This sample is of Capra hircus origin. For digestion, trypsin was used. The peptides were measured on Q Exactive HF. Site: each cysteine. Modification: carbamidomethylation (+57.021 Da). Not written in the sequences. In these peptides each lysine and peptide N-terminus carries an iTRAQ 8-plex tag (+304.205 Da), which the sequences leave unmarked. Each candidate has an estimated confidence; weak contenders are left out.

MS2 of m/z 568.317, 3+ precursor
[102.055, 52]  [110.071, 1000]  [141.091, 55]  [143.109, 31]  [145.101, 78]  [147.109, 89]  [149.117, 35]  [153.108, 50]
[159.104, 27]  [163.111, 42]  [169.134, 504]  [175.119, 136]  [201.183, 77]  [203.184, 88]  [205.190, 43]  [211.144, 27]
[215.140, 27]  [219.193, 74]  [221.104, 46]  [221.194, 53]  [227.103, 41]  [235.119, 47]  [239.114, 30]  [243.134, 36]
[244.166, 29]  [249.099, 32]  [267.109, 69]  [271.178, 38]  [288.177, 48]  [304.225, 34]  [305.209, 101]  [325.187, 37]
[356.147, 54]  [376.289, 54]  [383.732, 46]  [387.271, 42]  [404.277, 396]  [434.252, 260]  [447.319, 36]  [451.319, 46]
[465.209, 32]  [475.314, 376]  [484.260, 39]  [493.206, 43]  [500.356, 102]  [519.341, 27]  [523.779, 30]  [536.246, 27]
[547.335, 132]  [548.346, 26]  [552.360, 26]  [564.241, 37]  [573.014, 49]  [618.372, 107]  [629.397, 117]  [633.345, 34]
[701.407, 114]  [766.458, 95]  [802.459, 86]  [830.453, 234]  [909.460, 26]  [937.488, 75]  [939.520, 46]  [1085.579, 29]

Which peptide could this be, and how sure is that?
{"ELAFGDHELVIR": "99%"}

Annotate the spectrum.
175.12 [y(1)]; 387.27 [y(3)]; 500.36 [y(4)]; 629.40 [y(5)]; 766.46 [y(6)]; 383.73 [y(6)++]; 1085.58 [y(9)]; 434.25 [b(1)]; 547.34 [b(2)]; 618.37 [b(3)]; 937.49 [b(6)]; 271.18 [y(2)-NH3]; 519.34 [a(2)]; 102.06 [imm(E)]; 110.07 [imm(H)]